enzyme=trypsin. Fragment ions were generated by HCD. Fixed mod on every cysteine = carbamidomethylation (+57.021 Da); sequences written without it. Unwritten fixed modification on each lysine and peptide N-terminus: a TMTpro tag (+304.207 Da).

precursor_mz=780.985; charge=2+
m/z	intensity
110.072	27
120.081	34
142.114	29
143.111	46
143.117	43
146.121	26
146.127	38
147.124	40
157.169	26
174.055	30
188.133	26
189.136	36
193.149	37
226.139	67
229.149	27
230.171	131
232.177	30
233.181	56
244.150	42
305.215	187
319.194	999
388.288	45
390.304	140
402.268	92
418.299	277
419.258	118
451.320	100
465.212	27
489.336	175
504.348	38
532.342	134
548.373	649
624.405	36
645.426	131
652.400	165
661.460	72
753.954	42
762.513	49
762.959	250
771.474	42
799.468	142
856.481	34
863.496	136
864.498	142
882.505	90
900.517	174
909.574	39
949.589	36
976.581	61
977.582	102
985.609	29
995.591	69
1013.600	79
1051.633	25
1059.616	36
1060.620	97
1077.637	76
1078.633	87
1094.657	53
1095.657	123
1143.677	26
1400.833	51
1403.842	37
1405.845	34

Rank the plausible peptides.
IAYFTLPK
Estimated confidence: 0.99

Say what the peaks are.
548.373 y2, 418.299 b1, 305.215 cleaved tag, 489.336 b2, 900.517 b5, 652.400 b3, 799.468 b4, 390.304 a1, 451.320 y1, 882.505 b5-H2O, 1013.600 b6, 661.460 y3, 995.591 b6-H2O, 762.513 y4, 771.474 a4, 909.574 y5, 624.405 a3, 120.081 imm(F), 985.609 a6, 1143.677 y7